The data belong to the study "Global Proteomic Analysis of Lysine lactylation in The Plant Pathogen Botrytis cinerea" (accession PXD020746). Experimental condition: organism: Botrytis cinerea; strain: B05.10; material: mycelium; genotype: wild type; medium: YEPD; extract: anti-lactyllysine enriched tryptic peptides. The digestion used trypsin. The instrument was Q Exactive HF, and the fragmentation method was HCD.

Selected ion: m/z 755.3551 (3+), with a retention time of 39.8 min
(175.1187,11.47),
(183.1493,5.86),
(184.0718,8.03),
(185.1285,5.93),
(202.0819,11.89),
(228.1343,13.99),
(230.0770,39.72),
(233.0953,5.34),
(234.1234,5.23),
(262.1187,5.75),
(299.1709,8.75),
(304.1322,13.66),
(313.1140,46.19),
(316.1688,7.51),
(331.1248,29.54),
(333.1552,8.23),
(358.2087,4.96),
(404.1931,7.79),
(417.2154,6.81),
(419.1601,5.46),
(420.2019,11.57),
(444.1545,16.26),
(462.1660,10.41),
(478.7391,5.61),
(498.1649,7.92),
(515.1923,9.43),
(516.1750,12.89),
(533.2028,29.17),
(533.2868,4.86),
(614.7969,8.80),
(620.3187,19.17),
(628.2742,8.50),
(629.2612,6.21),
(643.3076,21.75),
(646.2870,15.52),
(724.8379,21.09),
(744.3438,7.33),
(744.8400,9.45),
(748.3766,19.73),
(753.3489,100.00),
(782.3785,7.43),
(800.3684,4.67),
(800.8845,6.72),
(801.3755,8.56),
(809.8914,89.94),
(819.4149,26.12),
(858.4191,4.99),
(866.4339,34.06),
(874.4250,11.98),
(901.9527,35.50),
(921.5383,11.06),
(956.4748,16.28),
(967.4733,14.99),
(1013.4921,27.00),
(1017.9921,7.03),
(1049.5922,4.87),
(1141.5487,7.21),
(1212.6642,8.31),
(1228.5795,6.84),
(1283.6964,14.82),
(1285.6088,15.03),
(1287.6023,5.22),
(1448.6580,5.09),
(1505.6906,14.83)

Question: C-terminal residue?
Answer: Arginine [R].

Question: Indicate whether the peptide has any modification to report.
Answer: The answer is no.

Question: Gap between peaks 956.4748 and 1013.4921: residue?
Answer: The gap equals 57.0173 and corresponds to glycine (G), which has a residue mass of 57.0215.

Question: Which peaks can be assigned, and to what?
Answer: y1 +R = 175.1187, y3 +NM = 420.2019, y4 +L = 533.2868, y5 +S = 620.3187, y6 +Q = 748.3766, y7 +A = 819.4149, y8 +H = 956.4748, y8^2 = 478.7391, y9 +G = 1013.4921, y10 +Q = 1141.5487, y11 +S = 1228.5795, y11^2 = 614.7969, y12 +G = 1285.6088, y12^2 = 643.3076, y13 +Y = 1448.6580, y13^2 = 724.8379, y14 +G = 1505.6906, y14^2 = 753.3489, y15^2 +I = 809.8914, y16^2 +I = 866.4339, y17^2 +A = 901.9527, y18^2 +M = 967.4733, y19^2 +T = 1017.9921, b2 +ND = 230.0770, b3 +T = 331.1248, b4 +M = 462.1660, b5 +A = 533.2028, b6 +I = 646.2870, y14-18^2 = 744.3438, y14-17^2 = 744.8400, y15-18^2 = 800.8845, y15-17^2 = 801.3755, b3-18 = 313.1140, b4-18 = 444.1545, b5-18 = 515.1923, b5-17 = 516.1750, b6-18 = 628.2742, b6-17 = 629.2612, a2 = 202.0819, internal AI = 185.1285, internal LN = 228.1343, internal TM = 233.0953, internal TMA = 304.1322, internal MAI = 316.1688, internal TMAI = 417.2154, internal DTMA = 419.1601

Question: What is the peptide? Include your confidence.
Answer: NDTMAIIGYGSQGHAQSLNMR
Probability: 99%

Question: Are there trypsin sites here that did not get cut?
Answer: There are none.

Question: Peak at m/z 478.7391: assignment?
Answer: m/z 478.7391, ion y8^2, the last 8 residues (HAQSLNMR), charge 2+.

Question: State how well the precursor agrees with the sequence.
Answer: Error in ppm: -1.7 (calculated m/z 755.3564).